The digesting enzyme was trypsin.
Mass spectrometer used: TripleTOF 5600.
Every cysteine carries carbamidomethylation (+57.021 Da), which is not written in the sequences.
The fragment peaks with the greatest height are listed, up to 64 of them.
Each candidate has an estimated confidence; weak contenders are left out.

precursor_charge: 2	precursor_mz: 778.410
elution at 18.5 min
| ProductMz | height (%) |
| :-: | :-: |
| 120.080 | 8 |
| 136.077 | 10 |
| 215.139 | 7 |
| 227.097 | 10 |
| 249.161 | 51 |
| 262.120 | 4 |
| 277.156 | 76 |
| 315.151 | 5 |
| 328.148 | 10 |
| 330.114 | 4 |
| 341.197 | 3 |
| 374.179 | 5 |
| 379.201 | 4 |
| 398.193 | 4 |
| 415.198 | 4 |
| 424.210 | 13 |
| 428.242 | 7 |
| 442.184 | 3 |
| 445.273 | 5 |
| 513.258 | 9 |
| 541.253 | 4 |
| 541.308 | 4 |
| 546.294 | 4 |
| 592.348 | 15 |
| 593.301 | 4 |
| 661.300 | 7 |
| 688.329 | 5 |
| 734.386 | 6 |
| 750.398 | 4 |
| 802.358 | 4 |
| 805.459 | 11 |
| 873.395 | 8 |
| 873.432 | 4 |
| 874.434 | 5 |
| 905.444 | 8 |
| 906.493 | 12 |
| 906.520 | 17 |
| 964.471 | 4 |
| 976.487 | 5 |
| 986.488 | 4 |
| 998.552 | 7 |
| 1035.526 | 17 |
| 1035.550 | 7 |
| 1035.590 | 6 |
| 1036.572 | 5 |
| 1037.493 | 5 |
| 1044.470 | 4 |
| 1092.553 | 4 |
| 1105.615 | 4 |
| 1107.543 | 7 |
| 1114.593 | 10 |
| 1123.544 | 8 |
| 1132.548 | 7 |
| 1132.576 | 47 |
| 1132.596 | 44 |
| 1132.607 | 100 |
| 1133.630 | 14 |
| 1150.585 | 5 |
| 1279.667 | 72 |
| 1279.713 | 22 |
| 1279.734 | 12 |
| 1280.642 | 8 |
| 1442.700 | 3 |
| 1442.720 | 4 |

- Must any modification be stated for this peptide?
  None to report.

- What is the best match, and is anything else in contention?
  #1 IYFPETNVFNALK | 0.99

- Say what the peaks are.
  imm F (120.080); imm Y (136.077); a2+ (249.161); internal FN (262.120); b2+ (277.156); internal PET (328.148); y4-NH3+ (428.242); y4+ (445.273); y5+ (592.348); internal PETNVF (688.329); y7+ (805.459); y8+ (906.493); b8+ (964.471); y9+ (1035.550); y10-H2O+ (1114.593); y10+ (1132.596); y11+ (1279.667); y12+ (1442.720)

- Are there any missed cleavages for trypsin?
  No, none.